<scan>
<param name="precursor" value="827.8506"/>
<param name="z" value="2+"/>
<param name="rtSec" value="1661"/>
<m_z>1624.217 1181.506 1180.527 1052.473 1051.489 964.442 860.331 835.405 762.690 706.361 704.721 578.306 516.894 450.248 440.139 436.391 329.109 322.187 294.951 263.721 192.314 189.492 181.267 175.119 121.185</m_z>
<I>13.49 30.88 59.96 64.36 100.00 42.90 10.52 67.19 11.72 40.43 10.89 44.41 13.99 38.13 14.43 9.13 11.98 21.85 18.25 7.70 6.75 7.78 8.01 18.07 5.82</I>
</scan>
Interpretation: GSSDQESEEQQQFR (confidence 99%)
Mods: none; Chemical formula: C65H99N21O30; Precursor mass error: -0.0 ppm; Protein: Calpain-3 (CAPN3, P20807); Position in protein: 642-655; Protein's organism: Homo sapiens; Measured neutral mass: 1653.687 Da; Residues whose order the peaks leave open: G1-Q5
Fragment assignments: 175.119 is y1 +R; 322.187 is y2 +F; 450.248 is y3 +Q; 578.306 is y4 +Q; 706.361 is y5 +Q; 835.405 is y6 +E; 964.442 is y7 +E; 1051.489 is y8 +S; 1180.527 is y9 +E; 329.109 is b4-H2O

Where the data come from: The sample originates from Homo sapiens. Ion dissociation was performed by HCD.